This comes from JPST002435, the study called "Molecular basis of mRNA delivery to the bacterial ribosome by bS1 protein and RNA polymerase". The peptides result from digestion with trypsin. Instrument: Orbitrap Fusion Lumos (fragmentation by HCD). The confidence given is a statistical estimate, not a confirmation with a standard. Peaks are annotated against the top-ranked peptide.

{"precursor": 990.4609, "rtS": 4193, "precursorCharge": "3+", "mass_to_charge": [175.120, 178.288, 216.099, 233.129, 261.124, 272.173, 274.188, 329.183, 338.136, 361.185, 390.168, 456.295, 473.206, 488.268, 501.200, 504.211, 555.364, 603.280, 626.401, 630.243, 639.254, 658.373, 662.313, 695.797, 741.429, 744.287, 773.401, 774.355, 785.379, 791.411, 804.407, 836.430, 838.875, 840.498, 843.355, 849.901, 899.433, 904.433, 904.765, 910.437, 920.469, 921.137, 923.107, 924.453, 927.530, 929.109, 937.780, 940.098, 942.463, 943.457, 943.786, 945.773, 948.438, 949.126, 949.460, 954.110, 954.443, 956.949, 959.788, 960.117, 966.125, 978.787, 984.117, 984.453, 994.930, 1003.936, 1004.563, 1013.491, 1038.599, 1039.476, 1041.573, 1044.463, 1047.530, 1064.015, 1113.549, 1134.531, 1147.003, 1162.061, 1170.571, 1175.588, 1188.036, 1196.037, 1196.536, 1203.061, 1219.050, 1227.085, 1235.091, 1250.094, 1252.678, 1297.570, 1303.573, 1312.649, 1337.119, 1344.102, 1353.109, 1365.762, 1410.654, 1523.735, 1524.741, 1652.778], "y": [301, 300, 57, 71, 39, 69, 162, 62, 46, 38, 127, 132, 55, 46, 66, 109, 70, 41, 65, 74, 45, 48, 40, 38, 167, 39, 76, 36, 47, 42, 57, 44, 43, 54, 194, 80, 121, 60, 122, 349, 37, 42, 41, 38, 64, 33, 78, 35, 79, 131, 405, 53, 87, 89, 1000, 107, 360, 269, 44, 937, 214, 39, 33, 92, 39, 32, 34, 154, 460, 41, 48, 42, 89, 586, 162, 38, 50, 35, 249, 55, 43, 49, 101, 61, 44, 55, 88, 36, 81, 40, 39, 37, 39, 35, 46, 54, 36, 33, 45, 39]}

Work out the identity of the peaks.
175.12	y1+
361.19	y3+
804.41	y7+
1047.53	y10+
1175.59	y11+
1312.65	y12+
785.38	y14++
849.90	y15++
899.43	y16++
956.95	y17++
1013.49	y18++
1064.02	y19++
1113.55	y20++
1170.57	y21++
1235.09	y22++
910.44	y24+++
338.14	b3+
501.20	b4+
630.24	b5+
744.29	b6+
843.36	b7+
948.44	y17-NH3++
1162.06	y21-NH3++
1039.48	b9-H2O+
473.21	a4+
984.45	parent-H2O+++
390.17	int. EPY
504.21	int. PYEN
603.28	int. PYENV

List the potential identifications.
(-17.03)-QEPYENVTLDVEEQHQGSVMQALGER
Chance of being right: 99%
Could also be: none